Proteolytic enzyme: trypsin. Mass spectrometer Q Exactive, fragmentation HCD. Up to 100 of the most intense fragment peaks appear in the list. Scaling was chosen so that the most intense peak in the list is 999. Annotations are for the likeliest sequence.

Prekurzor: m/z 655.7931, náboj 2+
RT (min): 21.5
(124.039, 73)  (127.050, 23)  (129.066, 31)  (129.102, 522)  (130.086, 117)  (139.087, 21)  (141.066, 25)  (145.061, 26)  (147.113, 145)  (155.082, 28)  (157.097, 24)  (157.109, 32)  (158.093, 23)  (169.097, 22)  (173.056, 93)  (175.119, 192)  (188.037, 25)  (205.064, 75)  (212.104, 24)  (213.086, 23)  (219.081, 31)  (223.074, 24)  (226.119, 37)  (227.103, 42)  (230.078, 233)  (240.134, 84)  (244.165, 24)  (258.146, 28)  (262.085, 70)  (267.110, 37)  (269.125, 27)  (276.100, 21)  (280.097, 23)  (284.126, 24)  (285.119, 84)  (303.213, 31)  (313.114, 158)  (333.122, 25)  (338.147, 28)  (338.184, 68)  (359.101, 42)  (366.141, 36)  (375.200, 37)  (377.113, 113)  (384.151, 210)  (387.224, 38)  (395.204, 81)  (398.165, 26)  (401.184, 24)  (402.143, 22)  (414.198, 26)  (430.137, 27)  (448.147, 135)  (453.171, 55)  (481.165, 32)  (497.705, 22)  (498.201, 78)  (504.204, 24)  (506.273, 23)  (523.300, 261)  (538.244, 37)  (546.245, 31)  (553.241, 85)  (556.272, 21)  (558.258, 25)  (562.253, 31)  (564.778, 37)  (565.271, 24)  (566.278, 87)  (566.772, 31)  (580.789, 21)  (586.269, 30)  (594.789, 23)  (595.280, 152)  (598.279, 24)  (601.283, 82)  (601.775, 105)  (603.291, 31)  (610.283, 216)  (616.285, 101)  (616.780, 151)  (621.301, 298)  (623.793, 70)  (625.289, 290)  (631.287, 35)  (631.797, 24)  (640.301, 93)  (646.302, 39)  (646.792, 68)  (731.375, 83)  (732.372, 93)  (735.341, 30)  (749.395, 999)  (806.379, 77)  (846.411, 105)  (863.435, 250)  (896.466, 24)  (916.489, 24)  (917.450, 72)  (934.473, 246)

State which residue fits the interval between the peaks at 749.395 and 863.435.
Observed difference: 114.040. Matching residue: asparagine (N). Residue mass: 114.043.

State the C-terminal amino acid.
Lysine (K)

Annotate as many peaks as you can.
147.113 y1 | 303.213 y2 | 523.300 y4 | 749.395 y6 | 375.200 y6 2+ | 863.435 y7 | 934.473 y8 | 598.279 y11 2+ | 173.056 b2 | 230.078 b3 | 377.113 b4 | 448.147 b5 | 129.102 y1-H2O | 130.086 y1-NH3 | 506.273 y4-NH3 | 731.375 y6-H2O | 732.372 y6-NH3 | 846.411 y7-NH3 | 917.450 y8-NH3 | 566.278 y11-CH4SO 2+ | 313.114 b4-CH4SO | 359.101 b4-H2O | 384.151 b5-CH4SO | 430.137 b5-H2O | 145.061 a2 | 623.793 p-CH4SO 2+ | 646.792 p-H2O 2+ | 262.085 internal GGM(+15.99) | 276.100 internal GM(+15.99)A | 284.126 internal PEG | 333.122 internal M(+15.99)AN | 398.165 internal NPEG | 603.291 internal PEGYR

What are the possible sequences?
N(+0.98)GGM(+15.99)ANPEGYRK (confidence 99%)

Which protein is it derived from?
Acetyl-coenzyme A carboxylase carboxyl transferase subunit alpha (accA, Q73Q55), residues 115 to 126.

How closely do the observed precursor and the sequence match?
Expected m/z 655.7933; deviation -0.3 ppm.

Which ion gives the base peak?
m/z 749.395: y6, the last 6 residues (PEGYRK), charge 1+.

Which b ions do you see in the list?
b2, b3, b4 and b5.